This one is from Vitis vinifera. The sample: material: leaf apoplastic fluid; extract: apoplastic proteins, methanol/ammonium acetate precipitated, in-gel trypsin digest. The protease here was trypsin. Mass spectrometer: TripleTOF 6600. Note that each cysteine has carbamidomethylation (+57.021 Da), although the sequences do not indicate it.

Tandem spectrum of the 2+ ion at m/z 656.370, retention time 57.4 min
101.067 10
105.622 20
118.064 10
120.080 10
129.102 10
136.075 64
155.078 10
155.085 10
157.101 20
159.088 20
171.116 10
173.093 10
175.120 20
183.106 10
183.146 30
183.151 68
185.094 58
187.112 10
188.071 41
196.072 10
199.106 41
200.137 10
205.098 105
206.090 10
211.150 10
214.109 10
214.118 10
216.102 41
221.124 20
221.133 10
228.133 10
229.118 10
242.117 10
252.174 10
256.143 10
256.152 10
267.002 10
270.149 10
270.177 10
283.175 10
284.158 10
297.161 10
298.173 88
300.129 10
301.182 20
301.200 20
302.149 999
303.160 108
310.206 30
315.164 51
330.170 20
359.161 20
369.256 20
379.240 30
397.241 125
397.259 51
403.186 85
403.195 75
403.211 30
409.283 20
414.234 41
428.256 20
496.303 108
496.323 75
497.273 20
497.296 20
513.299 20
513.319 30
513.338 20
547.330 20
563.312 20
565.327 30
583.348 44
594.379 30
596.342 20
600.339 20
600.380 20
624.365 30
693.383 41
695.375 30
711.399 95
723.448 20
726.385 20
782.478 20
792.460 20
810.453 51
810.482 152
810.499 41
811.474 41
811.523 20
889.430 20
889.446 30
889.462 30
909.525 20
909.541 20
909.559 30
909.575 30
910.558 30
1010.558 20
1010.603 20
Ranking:
  SPIVVSQVVTPW (prob. 99%)
Modified residues: none; Formula: C62H98N14O17; Calculated monoisotopic mass: 1310.7234 Da; Backbone bonds with an ion: 10 of 11; Observed mass: 1310.725 Da
Ions assigned: 157.101 [a(2)] | 171.116 [internal TP-CO] | 185.094 [b(2)] | 187.112 [internal VS] | 199.106 [internal TP] | 200.137 [internal QV-CO] | 205.098 [y(1)] | 216.102 [internal SQ] | 228.133 [internal QV] | 270.177 [a(3)] | 297.161 [internal VSQ-H2O] | 298.173 [b(3)] | 302.149 [y(2)] | 315.164 [internal VSQ] | 369.256 [a(4)] | 379.240 [b(4)-H2O] | 397.241 [b(4)] | 403.195 [y(3)] | 409.283 [internal PIVV] | 414.234 [internal VVSQ] | 428.256 [internal QVVT] | 496.323 [b(5)] | 565.327 [b(6)-H2O] | 583.348 [b(6)] | 624.365 [internal PIVVSQ] | 693.383 [b(7)-H2O] | 711.399 [b(7)] | 782.478 [a(8)] | 792.460 [b(8)-H2O] | 810.482 [b(8)] | 811.474 [b(8) isotope] | 909.541 [b(9)] | 1010.603 [b(10)]